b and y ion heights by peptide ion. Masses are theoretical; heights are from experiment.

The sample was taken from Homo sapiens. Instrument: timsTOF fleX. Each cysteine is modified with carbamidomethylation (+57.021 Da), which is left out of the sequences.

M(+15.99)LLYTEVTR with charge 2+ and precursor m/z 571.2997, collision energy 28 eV
261.127	41	b2
276.167	36	y2
374.211	27	b3
504.278	16	y4
537.274	40	b4
605.325	28	y5
638.322	23	b5
768.389	100	y6
866.433	13	b7
881.473	66	y7
994.557	26	y8

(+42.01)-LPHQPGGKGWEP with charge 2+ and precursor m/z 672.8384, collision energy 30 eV
518.272	57	b4
616.309	88	y5
672.346	91	b6
673.330	100	y6

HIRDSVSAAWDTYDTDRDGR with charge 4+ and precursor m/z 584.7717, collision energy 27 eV
232.140	48	y2
360.175	37	y6++
398.209	45	b7++
417.689	33	y7++
433.728	85	b8++
469.246	62	b9++
499.220	39	y8++
549.744	100	y9++
562.286	68	b10++
607.258	72	y10++
609.310	48	b5
619.799	59	b11++
670.323	43	b12++
700.297	59	y11++
708.379	40	b6
719.343	34	y6
735.816	48	y12++
771.334	25	y13++
795.411	54	b7
814.850	74	y14++
866.448	18	b8
907.901	45	y16++
937.485	18	b9